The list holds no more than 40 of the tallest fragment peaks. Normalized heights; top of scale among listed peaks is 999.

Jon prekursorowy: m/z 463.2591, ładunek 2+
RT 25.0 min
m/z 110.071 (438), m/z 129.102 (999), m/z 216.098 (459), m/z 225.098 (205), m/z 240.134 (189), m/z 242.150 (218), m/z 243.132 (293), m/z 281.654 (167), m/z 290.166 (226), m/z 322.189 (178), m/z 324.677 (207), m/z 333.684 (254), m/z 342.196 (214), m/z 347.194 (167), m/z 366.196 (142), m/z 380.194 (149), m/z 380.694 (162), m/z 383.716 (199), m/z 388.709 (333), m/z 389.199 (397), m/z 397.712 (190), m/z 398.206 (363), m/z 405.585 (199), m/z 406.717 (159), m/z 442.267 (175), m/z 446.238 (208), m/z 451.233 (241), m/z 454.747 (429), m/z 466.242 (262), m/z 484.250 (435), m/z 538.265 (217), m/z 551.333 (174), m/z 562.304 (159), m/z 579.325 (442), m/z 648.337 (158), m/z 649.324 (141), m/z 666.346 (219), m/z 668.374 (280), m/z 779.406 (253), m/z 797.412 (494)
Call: KEAIHSQL (confidence 0.99)
Elemental formula: C40H68N12O13
Calculated monoisotopic mass: 924.5029 Da
Precursor mass error: +0.8 ppm
Matched intensity: 72%
Protein's organism: Homo sapiens
Precursor neutral mass: 924.504 Da
Peak labels: Imm-H (110.071), internal-SQ (216.098), internal-HS (225.098), b2-H2O (240.134), y2-H2O (242.150), y2-NH3 (243.132), b5-NH3(2+) (281.654), b5(2+) (290.166), internal-AIH (322.189), b6-H2O(2+) (324.677), b6(2+) (333.684), y3 (347.194), b7-H2O(2+) (388.709), b7-NH3(2+) (389.199), b7(2+) (397.712), b4 (442.267), internal-EAIH (451.233), precursor-NH3(2+) (454.747), y4-H2O (466.242), y4 (484.250), a5 (551.333), b5-NH3 (562.304), b5 (579.325), b6-H2O (648.337), b6-NH3 (649.324), b6 (666.346), y6 (668.374), y7-H2O (779.406), y7 (797.412)

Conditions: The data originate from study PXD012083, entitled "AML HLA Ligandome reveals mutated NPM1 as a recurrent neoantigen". Taxonomy: Homo sapiens. Experimental condition: clinical group: acute myeloid leukemia; extract: HLA-bound peptides (immunoprecipitation). These peptides were analyzed without prior protease digestion. Fragmentation method: HCD.